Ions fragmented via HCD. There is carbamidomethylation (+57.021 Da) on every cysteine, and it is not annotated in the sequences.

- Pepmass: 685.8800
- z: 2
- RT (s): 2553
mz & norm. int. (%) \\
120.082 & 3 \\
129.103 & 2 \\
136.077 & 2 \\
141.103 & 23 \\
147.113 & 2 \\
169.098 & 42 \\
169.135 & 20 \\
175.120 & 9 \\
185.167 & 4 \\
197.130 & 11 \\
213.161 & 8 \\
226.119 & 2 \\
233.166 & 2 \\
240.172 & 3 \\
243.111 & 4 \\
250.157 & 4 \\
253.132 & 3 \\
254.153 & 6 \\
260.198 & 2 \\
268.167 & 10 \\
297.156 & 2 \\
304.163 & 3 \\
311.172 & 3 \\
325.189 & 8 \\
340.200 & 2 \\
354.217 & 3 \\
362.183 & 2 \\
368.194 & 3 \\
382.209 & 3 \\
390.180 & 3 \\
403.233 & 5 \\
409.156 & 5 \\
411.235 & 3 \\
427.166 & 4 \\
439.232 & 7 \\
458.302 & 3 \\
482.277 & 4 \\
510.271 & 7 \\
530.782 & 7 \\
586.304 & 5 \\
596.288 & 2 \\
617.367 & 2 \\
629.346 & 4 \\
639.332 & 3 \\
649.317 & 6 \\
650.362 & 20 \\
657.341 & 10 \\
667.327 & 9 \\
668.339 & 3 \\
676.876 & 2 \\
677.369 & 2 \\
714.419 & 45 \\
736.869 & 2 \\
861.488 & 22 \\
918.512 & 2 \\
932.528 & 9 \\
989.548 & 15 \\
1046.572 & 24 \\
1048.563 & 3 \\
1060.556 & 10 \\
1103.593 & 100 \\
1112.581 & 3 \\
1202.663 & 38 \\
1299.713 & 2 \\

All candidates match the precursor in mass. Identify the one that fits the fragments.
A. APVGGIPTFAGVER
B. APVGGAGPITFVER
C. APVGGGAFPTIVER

Which one? C, APVGGGAFPTIVER. Matched b and y ions stand at 13 for A, 16 for B and 20 for C.

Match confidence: 99%
Annotated peaks: 1103.593 = y11 | 714.419 = y6 | 169.098 = b2 | 1202.663 = y12 | 1046.572 = y10 | 141.103 = a2 | 861.488 = y7 | 650.362 = y13^2 | 169.135 = int PV-CO | 989.548 = y9 | 197.130 = int PV | 268.167 = b3 | 657.341 = b8 | 932.528 = y8 | 175.120 = y1 | 213.161 = int IV | 325.189 = b4 | 439.232 = b6 | 510.271 = b7 | 254.153 = int PVG | 403.233 = y3 | 243.111 = int GGGA | 250.157 = b3-H2O | 482.277 = a7 | 185.167 = int IV-CO | 629.346 = a8 | 120.082 = imm(F) | 411.235 = a6 | 382.209 = b5 | 311.172 = int PVGG | 368.194 = int PVGGG | 304.163 = y2 | 240.172 = a3 | 639.332 = b8-H2O | 354.217 = a5 | 617.367 = y5 | 1299.713 = y13 | 677.369 = parent-NH3^2 | 676.876 = parent-H2O^2